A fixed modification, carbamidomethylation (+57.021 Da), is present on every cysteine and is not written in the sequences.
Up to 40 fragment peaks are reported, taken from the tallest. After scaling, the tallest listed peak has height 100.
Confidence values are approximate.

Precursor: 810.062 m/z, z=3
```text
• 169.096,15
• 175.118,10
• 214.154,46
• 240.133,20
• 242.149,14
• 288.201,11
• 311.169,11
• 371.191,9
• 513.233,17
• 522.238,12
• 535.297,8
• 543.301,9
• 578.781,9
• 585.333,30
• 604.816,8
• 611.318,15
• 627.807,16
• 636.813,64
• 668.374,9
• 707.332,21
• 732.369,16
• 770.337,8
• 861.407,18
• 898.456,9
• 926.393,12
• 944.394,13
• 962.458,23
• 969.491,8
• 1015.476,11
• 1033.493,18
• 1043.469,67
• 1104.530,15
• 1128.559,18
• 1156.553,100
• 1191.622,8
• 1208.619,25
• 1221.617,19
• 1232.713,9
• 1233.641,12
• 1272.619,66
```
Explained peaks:
  169.096 internal-PA
  175.118 y1
  240.133 internal-PAA
  288.201 y2
  311.169 internal-PAAA
  513.233 b10-18(2+)
  522.238 b10(2+)
  578.781 b11(2+)
  585.333 y5
  604.816 y12-64(2+)
  627.807 y12-18(2+)
  636.813 y12(2+)
  732.369 y6
  770.337 b7
  861.407 y7
  898.456 y8-64
  926.393 b9-18
  944.394 b9
  962.458 y8
  969.491 y9-64
  1015.476 y9-18
  1033.493 y9
  1043.469 b10
  1104.530 y10
  1128.559 a11
  1156.553 b11
  1208.619 y12-64
  1272.619 y12
Best candidate: GERPQSDSSVIPAAATEM[+15.9949]PAELR
Estimated confidence: 0.99
Runners-up: none found
Modifications: oxidation on M18 | Formula: C100H166N30O38S | Calculated mass: 2427.1700 Da | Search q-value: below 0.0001 | Residues whose order the peaks leave open: G1-D7, P12-A13, P19-E21

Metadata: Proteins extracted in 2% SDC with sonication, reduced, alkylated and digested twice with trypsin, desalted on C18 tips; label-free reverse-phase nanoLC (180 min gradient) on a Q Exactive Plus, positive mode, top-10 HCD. Experimental condition: organism: Synechococcus; treatment: cyanophage infection. The proteins underwent trypsin digestion. Dissociation method: HCD.